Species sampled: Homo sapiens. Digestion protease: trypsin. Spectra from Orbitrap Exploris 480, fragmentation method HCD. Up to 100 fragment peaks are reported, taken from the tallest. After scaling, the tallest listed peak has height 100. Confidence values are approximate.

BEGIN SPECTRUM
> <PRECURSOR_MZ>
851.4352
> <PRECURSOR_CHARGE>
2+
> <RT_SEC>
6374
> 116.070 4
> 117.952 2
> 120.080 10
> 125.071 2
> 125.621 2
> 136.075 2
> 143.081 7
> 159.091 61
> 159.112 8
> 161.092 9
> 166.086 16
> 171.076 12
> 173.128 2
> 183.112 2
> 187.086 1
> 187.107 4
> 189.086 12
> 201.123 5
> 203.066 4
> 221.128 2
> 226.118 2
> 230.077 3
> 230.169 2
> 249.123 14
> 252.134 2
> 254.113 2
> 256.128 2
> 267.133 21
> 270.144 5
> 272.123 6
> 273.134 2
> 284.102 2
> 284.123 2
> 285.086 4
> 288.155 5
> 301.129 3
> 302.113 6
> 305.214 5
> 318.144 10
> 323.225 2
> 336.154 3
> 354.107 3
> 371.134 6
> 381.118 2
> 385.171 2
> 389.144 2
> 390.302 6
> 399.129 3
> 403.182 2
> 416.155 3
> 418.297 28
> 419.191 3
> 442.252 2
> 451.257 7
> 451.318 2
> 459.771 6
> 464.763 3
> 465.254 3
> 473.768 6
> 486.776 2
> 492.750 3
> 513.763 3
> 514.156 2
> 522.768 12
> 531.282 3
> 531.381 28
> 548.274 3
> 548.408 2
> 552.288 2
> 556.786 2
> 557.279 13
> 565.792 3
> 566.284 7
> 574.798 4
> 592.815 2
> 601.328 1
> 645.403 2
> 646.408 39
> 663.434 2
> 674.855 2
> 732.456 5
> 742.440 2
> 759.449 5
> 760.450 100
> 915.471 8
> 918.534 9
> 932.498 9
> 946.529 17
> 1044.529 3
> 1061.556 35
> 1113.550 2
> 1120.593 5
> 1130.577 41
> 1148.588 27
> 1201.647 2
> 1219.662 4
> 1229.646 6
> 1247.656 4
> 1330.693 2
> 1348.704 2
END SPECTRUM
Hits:
1. (+304.21)-LLDNWDSVTSTF (secure)
Modified residues: a TMTpro tag on the N-terminus | Backbone bonds with an ion: 11 of 11 | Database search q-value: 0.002 | Taxon: Homo sapiens | Neutral mass: 1700.856 Da | Cleavage: one end was not made by the enzyme | Residues the ladder does not order: none
Peaks accounted for:
120.080: Imm-F
159.091: Imm-W
159.112: internal SV-CO
161.092: internal TS-CO
166.086: y1
171.076: internal TS-H2O
173.128: internal VT-CO
183.112: internal VT-H2O
187.107: internal SV
189.086: internal TS
201.123: internal VT
203.066: internal DS
230.077: internal DN
249.123: y2-H2O
267.133: y2
270.144: internal SVT-H2O
273.134: internal NW-CO
288.155: internal SVT
301.129: internal NW
302.113: internal WD
305.214: intact tag
336.154: y3-H2O
371.134: internal WDS-H2O
389.144: internal WDS
390.302: a1
403.182: internal DSVT
416.155: internal DNW
418.297: b1
531.381: b2
646.408: b3
732.456: a4
742.440: b4-H2O
760.450: b4
918.534: a5
946.529: b5
1044.529: b6-NH3
1061.556: b6
1120.593: a7
1130.577: b7-H2O
1148.588: b7
1219.662: a8
1229.646: b8-H2O
1247.656: b8
1330.693: b9-H2O
1348.704: b9